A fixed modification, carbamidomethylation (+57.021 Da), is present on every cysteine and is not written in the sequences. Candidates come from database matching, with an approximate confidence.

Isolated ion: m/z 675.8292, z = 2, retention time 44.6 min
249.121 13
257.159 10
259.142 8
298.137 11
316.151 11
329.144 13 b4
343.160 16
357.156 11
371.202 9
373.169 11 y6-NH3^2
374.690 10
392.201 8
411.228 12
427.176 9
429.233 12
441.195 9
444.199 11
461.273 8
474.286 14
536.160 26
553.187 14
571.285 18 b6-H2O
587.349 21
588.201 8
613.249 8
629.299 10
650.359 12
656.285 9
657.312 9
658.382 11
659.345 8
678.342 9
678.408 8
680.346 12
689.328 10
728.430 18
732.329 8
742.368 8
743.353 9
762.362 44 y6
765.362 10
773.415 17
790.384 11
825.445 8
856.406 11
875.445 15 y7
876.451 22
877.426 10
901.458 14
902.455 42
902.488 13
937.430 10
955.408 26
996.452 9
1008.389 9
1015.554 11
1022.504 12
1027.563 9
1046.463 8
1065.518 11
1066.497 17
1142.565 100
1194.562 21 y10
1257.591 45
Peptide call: GVDGFLSEEEIR (probable, 90%)
PTMs: none; Monoisotopic mass: 1349.6463 Da; Intensity explained: 13%; Backbone bonds with an ion: 4 of 11; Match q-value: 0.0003; Residues the ladder does not order: G1-V2, D3-G4, S7-R12

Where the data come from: Sample organism: Arabidopsis thaliana. Conditions of this sample: extract: IgG bead affinity purification, in-gel tryptic digest. The digestion used trypsin. Data were collected on maXis.